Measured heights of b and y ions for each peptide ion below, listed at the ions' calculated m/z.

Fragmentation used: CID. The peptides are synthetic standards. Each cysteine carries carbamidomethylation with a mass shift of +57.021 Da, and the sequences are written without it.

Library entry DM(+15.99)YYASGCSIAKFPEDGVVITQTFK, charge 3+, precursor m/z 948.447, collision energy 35
294.181,2 [y2];395.229,6 [y3];426.133,16 [b3];468.282,2 [y8++];496.792,2 [y9++];523.287,11 [y4];554.306,2 [y10++];589.196,12 [b4];
624.335,37 [y5];660.233,19 [b5];667.354,85 [y12++];682.286,5 [b12++];737.419,58 [y6];740.888,39 [y13++];747.265,17 [b6];755.821,24 [b13++];
804.935,56 [y14++];836.488,100 [y7];840.454,51 [y15++];868.868,14 [b15++];896.996,13 [y16++];926.382,34 [b16++];935.556,15 [y8];940.512,4 [y17++];
954.893,3 [b17++];964.318,7 [b8];992.578,38 [y9];1004.427,53 [b18++];1020.527,13 [y18++];1049.038,54 [y19++];1051.350,5 [b9];1053.961,21 [b19++];
1092.554,80 [y20++];1107.604,22 [y10];1110.503,35 [b20++];1128.073,93 [y21++];1161.027,21 [b21++];1164.434,14 [b10];1209.604,59 [y22++];1225.056,11 [b22++];
1235.471,26 [b11];1236.647,26 [y11];1275.580,13 [b23++];1291.136,68 [y23++];1333.700,81 [y12];1349.114,5 [b24++];1363.566,13 [b12];1364.653,9 [y24++];
1480.768,13 [y13];1510.634,32 [b13]

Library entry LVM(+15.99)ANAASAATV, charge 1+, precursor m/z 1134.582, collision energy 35
616.312,8 [b6];687.349,19 [b7];704.357,7 [y8];774.381,13 [b8];775.394,2 [y9];845.419,52 [b9];916.456,100 [b10];922.430,10 [y10];
1017.503,99 [b11]

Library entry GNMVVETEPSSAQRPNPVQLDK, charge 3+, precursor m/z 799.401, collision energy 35
303.112,3 [b3];402.181,5 [b4];501.249,4 [b5];630.292,3 [b6];676.868,1 [y12++];731.339,2 [b7];743.851,1 [b14++];768.910,22 [y14++];
833.431,10 [y15++];860.382,5 [b8];883.955,16 [y16++];948.477,27 [y17++];998.011,100 [y18++];1047.545,21 [y19++];1113.065,3 [y20++]

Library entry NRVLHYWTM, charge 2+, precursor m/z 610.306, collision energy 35
251.106,11 [y2];271.151,9 [b2];310.685,13 [b5++];370.220,6 [b3];392.217,40 [b6++];437.185,13 [y3];483.304,34 [b4];485.256,100 [b7++];
535.780,96 [b8++];600.249,15 [y4];620.363,62 [b5];737.308,21 [y5];783.426,77 [b6];850.392,2 [y6];949.460,4 [y7];969.505,23 [b7]

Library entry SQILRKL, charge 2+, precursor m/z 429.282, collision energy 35
132.102,3 [y1];216.098,74 [b2];260.197,6 [y2];321.737,9 [y5++];329.182,18 [b3];363.735,25 [b6++];385.766,13 [y6++];416.298,16 [y3];
442.266,1 [b4];529.382,58 [y4];598.367,10 [b5];642.466,100 [y5];726.462,5 [b6]

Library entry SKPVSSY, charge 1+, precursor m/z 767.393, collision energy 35
356.145,5 [y3];412.255,4 [b4];499.287,6 [b5];552.266,100 [y5];586.320,12 [b6]

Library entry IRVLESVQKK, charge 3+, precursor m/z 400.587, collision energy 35
147.113,11 [y1];185.134,5 [b3++];202.137,2 [y3++];241.676,3 [b4++];251.671,8 [y4++];270.192,10 [b2];275.208,7 [y2];295.187,100 [y5++];
306.197,12 [b5++];349.713,8 [b6++];359.708,5 [y6++];369.261,20 [b3];403.266,5 [y3];416.250,2 [y7++];463.277,2 [b8++];465.785,6 [y8++];
482.345,38 [b4];502.335,19 [y4];527.324,22 [b9++];543.835,6 [y9++];589.367,41 [y5];611.388,60 [b5];698.420,20 [b6];718.409,8 [y6];
797.488,5 [b7];925.547,3 [b8]

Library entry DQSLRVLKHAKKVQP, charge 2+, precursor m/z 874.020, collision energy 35
638.878,3 [b11++];670.425,1 [y6];699.378,1 [b6];702.925,8 [b12++];752.478,16 [y13++];807.484,20 [y7];812.462,3 [b7];816.489,100 [b14++];
940.557,7 [b8];1077.616,2 [b9];1148.653,3 [b10];1276.748,4 [b11]

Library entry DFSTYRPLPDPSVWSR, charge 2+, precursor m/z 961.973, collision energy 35
731.383,100 [y6];770.347,3 [b6];904.460,26 [y15++];943.463,2 [y8];1077.536,9 [b9];1153.600,4 [y10];1192.563,81 [b10]